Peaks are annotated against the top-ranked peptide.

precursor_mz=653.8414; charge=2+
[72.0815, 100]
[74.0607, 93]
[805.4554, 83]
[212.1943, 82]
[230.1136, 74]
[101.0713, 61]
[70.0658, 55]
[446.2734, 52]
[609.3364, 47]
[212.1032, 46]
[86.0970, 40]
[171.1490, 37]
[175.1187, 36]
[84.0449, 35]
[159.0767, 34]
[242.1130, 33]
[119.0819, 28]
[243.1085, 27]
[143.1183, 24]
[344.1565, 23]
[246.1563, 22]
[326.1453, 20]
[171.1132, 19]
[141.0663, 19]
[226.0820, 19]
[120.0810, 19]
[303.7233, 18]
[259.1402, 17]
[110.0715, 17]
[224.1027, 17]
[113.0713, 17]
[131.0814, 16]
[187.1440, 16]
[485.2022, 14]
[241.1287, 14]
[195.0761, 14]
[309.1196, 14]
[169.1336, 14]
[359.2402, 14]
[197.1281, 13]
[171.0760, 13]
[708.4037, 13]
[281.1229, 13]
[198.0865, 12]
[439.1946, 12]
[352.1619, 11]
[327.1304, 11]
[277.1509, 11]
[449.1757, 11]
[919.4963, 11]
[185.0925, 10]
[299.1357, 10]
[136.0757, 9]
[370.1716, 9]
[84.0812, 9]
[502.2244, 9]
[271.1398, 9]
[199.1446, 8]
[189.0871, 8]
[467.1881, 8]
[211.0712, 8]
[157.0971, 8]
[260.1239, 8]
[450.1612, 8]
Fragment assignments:
70.07 Imm-P
72.08 Imm-V
74.06 Imm-T
84.04 Imm-Q-NH3
86.10 Imm-L/I
101.07 Imm-Q
131.08 a2
136.08 Imm-Y
141.07 b2-H2O
159.08 b2
175.12 y1
242.11 b3-H2O
246.16 y2
260.12 b3
326.15 internal TQN-H2O
344.16 internal TQN
359.24 y3
370.17 b4-H2O
446.27 y4
485.20 b5-NH3
502.22 b5
609.34 y5
708.40 y6
805.46 y7
919.50 y8
Best match: ASTQNPVYSLAR (99%)
PTMs: none | Elemental formula: C56H91N17O19 | Calculated monoisotopic mass: 1305.6677 Da | Intensity explained: 54% | Stretches of unproven order: A1-S2

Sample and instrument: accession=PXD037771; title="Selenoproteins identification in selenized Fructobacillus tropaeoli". Source species: Fructobacillus tropaeoli. The sample: strain: CRL 2034; material: cell-free extract; medium: MRSf; time: 24 h growth; extract: size-exclusion chromatography selenium peak fraction, trypsin digest. Digestion enzyme: trypsin. Setup: Q Exactive HF, HCD.